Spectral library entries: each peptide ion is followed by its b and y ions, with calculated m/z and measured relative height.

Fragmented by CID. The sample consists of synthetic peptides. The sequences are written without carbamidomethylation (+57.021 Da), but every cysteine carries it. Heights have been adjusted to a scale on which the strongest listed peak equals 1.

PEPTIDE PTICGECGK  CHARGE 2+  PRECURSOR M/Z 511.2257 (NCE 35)
    m=199.11;h=0.18 b2
    m=204.13;h=0.04 y2
    m=312.19;h=0.05 b3
    m=355.63;h=0.03 y6^2
    m=364.16;h=0.19 y3
    m=412.18;h=0.10 y7^2
    m=462.70;h=0.07 y8^2
    m=472.22;h=0.19 b4
    m=493.21;h=0.42 y4
    m=529.24;h=0.02 b5
    m=550.23;h=0.44 y5
    m=658.29;h=0.07 b6
    m=710.26;h=0.91 y6
    m=818.32;h=0.03 b7
    m=823.34;h=1.00 y7
    m=875.34;h=0.03 b8
    m=924.39;h=0.35 y8

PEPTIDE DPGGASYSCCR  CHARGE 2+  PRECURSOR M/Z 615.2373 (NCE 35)
    m=213.09;h=0.04 b2
    m=270.11;h=0.75 b3
    m=327.13;h=0.14 b4
    m=335.15;h=0.05 y2
    m=373.14;h=0.01 y5^2
    m=398.17;h=0.46 b5
    m=452.18;h=0.03 y7^2
    m=480.69;h=0.06 y8^2
    m=485.20;h=0.24 b6
    m=495.18;h=0.18 y3
    m=509.20;h=0.11 y9^2
    m=557.72;h=0.66 y10^2
    m=582.21;h=0.55 y4
    m=648.26;h=0.20 b7
    m=735.29;h=0.07 b8
    m=745.28;h=0.45 y5
    m=832.31;h=0.92 y6
    m=895.33;h=0.03 b9
    m=903.34;h=0.28 y7
    m=960.37;h=1.00 y8
    m=1017.39;h=0.16 y9
    m=1055.36;h=0.03 b10

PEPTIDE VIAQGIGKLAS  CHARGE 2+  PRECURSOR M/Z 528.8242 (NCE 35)
    m=177.09;h=0.05 y2
    m=213.16;h=0.14 b2
    m=284.20;h=0.11 b3
    m=290.17;h=0.05 y3
    m=323.20;h=0.03 y7^2
    m=384.24;h=0.12 b8^2
    m=387.23;h=0.17 y8^2
    m=412.26;h=0.17 b4
    m=418.27;h=0.11 y4
    m=422.75;h=0.17 y9^2
    m=440.78;h=0.58 b9^2
    m=469.28;h=0.20 b5
    m=475.29;h=0.43 y5
    m=476.30;h=1.00 b10^2
    m=479.29;h=0.11 y10^2
    m=582.36;h=0.46 b6
    m=588.37;h=0.20 y6
    m=639.38;h=0.20 b7
    m=645.39;h=0.43 y7
    m=767.48;h=0.22 b8
    m=773.45;h=0.22 y8
    m=844.49;h=0.32 y9
    m=880.56;h=0.31 b9
    m=951.60;h=0.12 b10

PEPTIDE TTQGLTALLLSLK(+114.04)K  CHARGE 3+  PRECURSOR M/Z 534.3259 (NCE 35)
    m=203.10;h=0.14 b2
    m=295.19;h=0.02 y4^2
    m=331.16;h=0.01 b3
    m=351.73;h=0.14 y5^2
    m=389.25;h=0.15 y2
    m=408.27;h=0.09 y6^2
    m=464.81;h=0.03 y7^2
    m=500.33;h=0.10 y8^2
    m=501.27;h=0.04 b5
    m=502.33;h=0.23 y3
    m=550.86;h=0.05 y9^2
    m=589.37;h=0.66 y4
    m=607.40;h=0.04 y10^2
    m=635.91;h=0.52 y11^2
    m=673.35;h=0.03 b7
    m=699.94;h=1.00 y12^2
    m=702.45;h=0.39 y5
    m=727.93;h=0.05 b13^2
    m=750.46;h=0.14 y13^2
    m=786.44;h=0.12 b8
    m=815.53;h=0.07 y6
    m=899.52;h=0.13 b9

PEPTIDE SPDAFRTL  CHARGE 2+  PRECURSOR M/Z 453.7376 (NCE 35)
    m=132.10;h=0.01 y1
    m=185.09;h=0.20 b2
    m=233.15;h=0.07 y2
    m=300.12;h=0.30 b3
    m=304.18;h=0.01 y5^2
    m=337.67;h=0.03 b6^2
    m=361.70;h=0.06 y6^2
    m=371.16;h=0.29 b4
    m=388.19;h=0.18 b7^2
    m=389.25;h=0.28 y3
    m=410.22;h=1.00 y7^2
    m=518.22;h=0.07 b5
    m=536.32;h=0.75 y4
    m=607.36;h=0.39 y5
    m=674.33;h=0.09 b6
    m=722.38;h=0.67 y6
    m=775.37;h=0.06 b7
    m=819.44;h=0.02 y7